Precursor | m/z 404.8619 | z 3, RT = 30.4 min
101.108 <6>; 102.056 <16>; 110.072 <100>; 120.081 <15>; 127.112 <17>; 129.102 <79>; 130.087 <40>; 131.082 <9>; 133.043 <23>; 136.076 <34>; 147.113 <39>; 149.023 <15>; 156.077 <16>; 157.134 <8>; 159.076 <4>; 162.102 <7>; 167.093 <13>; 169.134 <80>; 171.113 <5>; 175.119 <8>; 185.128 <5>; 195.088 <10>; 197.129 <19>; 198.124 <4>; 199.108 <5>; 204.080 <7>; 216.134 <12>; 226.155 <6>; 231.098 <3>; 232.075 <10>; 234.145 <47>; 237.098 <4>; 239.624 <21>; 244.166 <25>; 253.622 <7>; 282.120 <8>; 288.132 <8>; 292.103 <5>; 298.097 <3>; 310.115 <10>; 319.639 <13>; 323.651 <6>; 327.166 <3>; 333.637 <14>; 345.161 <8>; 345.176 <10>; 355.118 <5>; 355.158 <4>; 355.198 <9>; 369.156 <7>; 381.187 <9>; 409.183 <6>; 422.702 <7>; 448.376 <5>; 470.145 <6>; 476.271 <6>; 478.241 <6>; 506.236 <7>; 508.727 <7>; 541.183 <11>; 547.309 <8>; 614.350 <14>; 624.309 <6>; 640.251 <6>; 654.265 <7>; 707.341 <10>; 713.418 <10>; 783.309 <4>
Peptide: PVDGHC[+57.0215]ALESK [almost certain]
Modifications: carbamidomethylation on C6 | Precursor error: +2.8 ppm | Share of listed intensity explained: 66% | Observed mass: 1211.564 Da | Residues whose order the peaks leave open: P1-V2, D3-G4, L8-E9
Assigned peaks:
y1 147.11
y2 234.15
y4 476.27
y5 547.31
y6 707.34
y7^2 422.70
y9^2 508.73
b2 197.13
b5 506.24
b5^2 253.62
b6^2 333.64
b7^2 369.16
y1-H2O 129.10
y1-NH3 130.09
y2-H2O 216.13
y3-H2O 345.18
a2 169.13
a5 478.24
internal-AL-CO 157.13
internal-GH-CO 167.09
internal-AL 185.13
internal-GH 195.09
internal-C[+57.0215]A-CO 204.08
internal-C[+57.0215]A 232.08
internal-HC[+57.0215] 298.10
internal-DGH 310.12
internal-C[+57.0215]AL 345.16
internal-GHC[+57.0215] 355.12
internal-VDGH 409.18
internal-DGHC[+57.0215] 470.15
imm. K 101.11
imm. E 102.06
imm. H 110.07
imm. C(cam) 133.04

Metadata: Source organism: Equus caballus. The sample: material: synovial fluid; extract: ProteoMiner depleted. The enzyme used for digestion was trypsin. The mass spectrometer was Q Exactive.